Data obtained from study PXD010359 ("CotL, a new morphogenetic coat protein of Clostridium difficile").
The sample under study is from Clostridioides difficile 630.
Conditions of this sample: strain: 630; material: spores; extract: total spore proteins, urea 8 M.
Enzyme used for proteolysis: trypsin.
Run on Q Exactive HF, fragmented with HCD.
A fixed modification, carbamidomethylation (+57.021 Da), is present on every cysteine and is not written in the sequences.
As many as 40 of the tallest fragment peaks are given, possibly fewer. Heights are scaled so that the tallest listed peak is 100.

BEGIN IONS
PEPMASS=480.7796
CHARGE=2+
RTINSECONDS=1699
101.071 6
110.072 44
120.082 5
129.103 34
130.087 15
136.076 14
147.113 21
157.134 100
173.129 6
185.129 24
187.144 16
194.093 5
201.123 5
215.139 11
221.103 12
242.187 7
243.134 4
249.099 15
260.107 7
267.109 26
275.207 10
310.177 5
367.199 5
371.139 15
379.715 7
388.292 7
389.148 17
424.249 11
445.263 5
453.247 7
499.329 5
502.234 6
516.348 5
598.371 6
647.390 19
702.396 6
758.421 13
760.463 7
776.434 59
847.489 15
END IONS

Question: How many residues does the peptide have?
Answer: 8 residues in total.

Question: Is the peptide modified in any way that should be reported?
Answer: No modifications to list.

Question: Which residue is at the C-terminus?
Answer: Lysine (K).

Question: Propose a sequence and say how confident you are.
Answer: AIEMQLKK (prob. 99%)

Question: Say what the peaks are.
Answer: 147.113 (y(1)) | 275.207 (y(2)) | 388.292 (y(3)) | 516.348 (y(4)) | 647.390 (y(5)) | 776.434 (y(6)) | 445.263 (y(7)(2+)) | 185.129 (b(2)) | 129.103 (y(1)-H2O) | 130.087 (y(1)-NH3) | 499.329 (y(4)-NH3) | 758.421 (y(6)-H2O) | 379.715 (y(6)-H2O(2+)) | 157.134 (a(2)) | 215.139 (int. IE-CO) | 242.187 (int. LK) | 243.134 (int. IE) | 260.107 (int. MQ) | 371.139 (int. EMQ-H2O) | 389.148 (int. EMQ) | 502.234 (int. IEMQ) | 101.071 (imm. Q)

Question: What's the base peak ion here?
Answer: The signal at m/z 157.134 is annotated a(2): the first 2 residues (AI), charge 1+, minus CO.

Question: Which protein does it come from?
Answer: Pyridoxal phosphate-dependent transferase (CD630_25020, Q182I8), residues 8 to 15.